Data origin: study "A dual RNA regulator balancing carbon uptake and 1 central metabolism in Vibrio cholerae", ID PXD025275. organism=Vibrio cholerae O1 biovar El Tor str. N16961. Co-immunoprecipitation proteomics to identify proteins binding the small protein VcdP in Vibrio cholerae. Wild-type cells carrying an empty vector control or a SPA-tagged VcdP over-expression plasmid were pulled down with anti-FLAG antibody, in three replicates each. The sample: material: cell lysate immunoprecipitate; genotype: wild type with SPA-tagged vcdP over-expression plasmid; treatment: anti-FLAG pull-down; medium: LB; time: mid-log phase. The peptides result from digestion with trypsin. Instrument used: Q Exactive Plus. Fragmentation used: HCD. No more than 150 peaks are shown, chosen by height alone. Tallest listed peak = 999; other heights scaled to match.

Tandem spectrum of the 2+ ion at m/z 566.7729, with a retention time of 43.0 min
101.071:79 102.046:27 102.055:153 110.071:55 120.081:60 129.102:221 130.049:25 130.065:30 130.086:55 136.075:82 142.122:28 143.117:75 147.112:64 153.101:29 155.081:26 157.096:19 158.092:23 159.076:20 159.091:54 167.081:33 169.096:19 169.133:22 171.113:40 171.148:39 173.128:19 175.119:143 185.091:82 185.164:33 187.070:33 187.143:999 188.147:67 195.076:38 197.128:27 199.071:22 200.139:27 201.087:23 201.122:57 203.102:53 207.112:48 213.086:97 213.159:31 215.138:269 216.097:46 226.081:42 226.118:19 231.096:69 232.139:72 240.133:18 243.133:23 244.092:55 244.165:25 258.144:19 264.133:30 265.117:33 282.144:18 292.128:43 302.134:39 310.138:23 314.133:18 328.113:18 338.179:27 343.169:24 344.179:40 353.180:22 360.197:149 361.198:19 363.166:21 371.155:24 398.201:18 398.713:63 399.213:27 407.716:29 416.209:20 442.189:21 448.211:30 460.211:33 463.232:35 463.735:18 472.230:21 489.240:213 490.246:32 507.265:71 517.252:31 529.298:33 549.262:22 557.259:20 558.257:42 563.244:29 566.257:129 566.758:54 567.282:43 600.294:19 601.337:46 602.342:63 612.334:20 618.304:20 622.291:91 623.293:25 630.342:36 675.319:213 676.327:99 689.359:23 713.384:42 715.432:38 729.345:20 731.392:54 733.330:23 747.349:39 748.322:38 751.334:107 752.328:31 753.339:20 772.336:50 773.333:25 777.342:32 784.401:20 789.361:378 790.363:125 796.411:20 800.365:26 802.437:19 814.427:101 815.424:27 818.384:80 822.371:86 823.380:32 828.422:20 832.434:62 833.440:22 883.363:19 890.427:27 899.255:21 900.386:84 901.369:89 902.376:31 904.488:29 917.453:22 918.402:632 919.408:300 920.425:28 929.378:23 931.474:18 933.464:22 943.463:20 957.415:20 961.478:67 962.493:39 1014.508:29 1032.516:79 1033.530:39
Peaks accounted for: {"175.119": "y1", "232.139": "y2", "360.197": "y3", "489.240": "y4", "675.319": "y5", "789.361": "y6", "918.402": "y7", "215.138": "b2", "344.179": "b3", "158.092": "y1-17", "343.169": "y3-17", "772.336": "y6-17", "900.386": "y7-18", "901.369": "y7-17", "197.128": "b2-18", "187.143": "a2", "558.257": "precursor-17^2", "216.097": "int. EN-28", "226.081": "int. EN-18", "243.133": "int. LE", "244.092": "int. EN", "101.071": "imm. Q", "102.055": "imm. E", "159.091": "imm. W", "188.147": "a2 isotope", "361.198": "y3 isotope", "490.246": "y4 isotope", "676.327": "y5 isotope", "773.333": "y6-17 isotope", "790.363": "y6 isotope", "902.376": "y7-17 isotope", "919.408": "y7 isotope"}
ID: TLENWEQGR 99%
Modified residues: none | Formula: C48H73N15O17 | Explained intensity: 50% | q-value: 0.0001